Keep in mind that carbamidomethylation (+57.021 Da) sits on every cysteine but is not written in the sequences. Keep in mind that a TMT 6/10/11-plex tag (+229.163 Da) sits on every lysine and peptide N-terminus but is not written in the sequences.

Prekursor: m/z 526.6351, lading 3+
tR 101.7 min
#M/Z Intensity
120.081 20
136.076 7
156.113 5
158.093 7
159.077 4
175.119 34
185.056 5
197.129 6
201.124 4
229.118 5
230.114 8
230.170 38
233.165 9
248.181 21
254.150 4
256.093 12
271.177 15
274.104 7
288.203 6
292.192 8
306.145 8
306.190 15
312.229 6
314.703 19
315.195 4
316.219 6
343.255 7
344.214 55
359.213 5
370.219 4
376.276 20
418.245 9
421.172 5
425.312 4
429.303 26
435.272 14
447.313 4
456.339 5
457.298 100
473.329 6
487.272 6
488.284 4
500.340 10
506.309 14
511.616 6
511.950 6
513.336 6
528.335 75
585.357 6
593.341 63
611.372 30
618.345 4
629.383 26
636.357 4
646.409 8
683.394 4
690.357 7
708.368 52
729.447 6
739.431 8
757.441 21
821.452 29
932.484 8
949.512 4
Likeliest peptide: NLATQLDSAFIR (very high, 99%)
Modified residues: only the fixed ones | Calculated mass: 1576.8776 Da | Matched intensity: 77% | Bond coverage: 11 of 11 | Protein match: Aldehyde dehydrogenase family 3 member B1 (Aldh3b1, Q80VQ0) | Protein positions: 90-101 | Organism: Mus musculus | Neutral mass: 1576.883 Da | Residues whose order the peaks leave open: none
Peaks accounted for: 120.081 is imm. F, 158.093 is y1-NH3, 159.077 is internal-SA, 175.119 is y1, 201.124 is internal-LD-CO, 229.118 is internal-LD, 230.114 is internal-TQ, 230.170 is whole tag, 256.093 is internal-DSA-H2O, 271.177 is y2-NH3, 274.104 is internal-DSA, 288.203 is y2, 306.145 is internal-SAF, 316.219 is a1, 344.214 is b1, 418.245 is y3-NH3, 421.172 is internal-DSAF, 429.303 is a2, 435.272 is y3, 457.298 is b2, 500.340 is a3, 506.309 is y4, 528.335 is b3, 593.341 is y5, 611.372 is b4-H2O, 629.383 is b4, 690.357 is y6-H2O, 708.368 is y6, 729.447 is a5, 739.431 is b5-H2O, 757.441 is b5, 821.452 is y7, 932.484 is y8-NH3, 949.512 is y8

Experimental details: Biological source: Mus musculus. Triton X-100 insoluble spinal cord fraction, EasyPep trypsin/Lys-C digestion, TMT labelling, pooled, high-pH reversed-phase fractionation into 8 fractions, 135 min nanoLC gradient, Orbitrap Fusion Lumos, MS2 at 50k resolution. Experimental condition: material: spinal cord, Triton X-100 insoluble fraction; extract: 0.5% Triton X-100 insoluble fraction. The digest was prepared with trypsin. Instrument of acquisition: Orbitrap Fusion Lumos.